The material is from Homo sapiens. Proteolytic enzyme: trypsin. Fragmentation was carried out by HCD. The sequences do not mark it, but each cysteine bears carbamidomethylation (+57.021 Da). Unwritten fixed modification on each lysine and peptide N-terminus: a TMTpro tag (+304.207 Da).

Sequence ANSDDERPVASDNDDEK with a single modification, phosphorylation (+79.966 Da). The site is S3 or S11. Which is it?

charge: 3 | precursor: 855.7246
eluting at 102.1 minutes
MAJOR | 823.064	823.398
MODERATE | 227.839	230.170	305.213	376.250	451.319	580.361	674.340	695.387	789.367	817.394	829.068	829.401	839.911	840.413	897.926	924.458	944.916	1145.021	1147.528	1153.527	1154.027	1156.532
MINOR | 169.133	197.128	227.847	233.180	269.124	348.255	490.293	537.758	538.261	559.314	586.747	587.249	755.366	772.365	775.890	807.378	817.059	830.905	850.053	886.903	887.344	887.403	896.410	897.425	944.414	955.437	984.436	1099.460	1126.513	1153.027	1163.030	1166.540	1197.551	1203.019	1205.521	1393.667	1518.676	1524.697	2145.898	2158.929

The modified residue is S3: ANS(ph)DDERPVASDNDDEK. When tested against y12^2+ at 839.911, b5 at 887.344 and y10 at 1393.667, the placement at S3 holds and the placement at S11 does not.

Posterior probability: 99%
Assigned peaks: 305.213: tag ion, 348.255: a1, 376.250: b1, 451.319: y1, 490.293: b2, 537.758: b7-H3PO4^2+, 538.261: b7-H3PO4^2+ 13C, 559.314: b3-H3PO4, 580.361: y2, 586.747: b7^2+, 674.340: b4-H3PO4, 695.387: y3, 772.365: b12-H3PO4^2+, 789.367: b5-H3PO4, 823.064: p-H3PO4^3+, 830.905: y12-H2O^2+, 839.911: y12^2+, 840.413: y12^2+ 13C, 850.053: p-NH3^3+, 886.903: b14-H3PO4^2+, 887.344: b5, 887.403: b14-H3PO4^2+ 13C, 897.425: y13^2+, 897.926: y13^2+ 13C, 924.458: y5, 944.414: b15-H3PO4^2+, 944.916: b15-H3PO4^2+ 13C, 1126.513: y7, 1197.551: y8, 1393.667: y10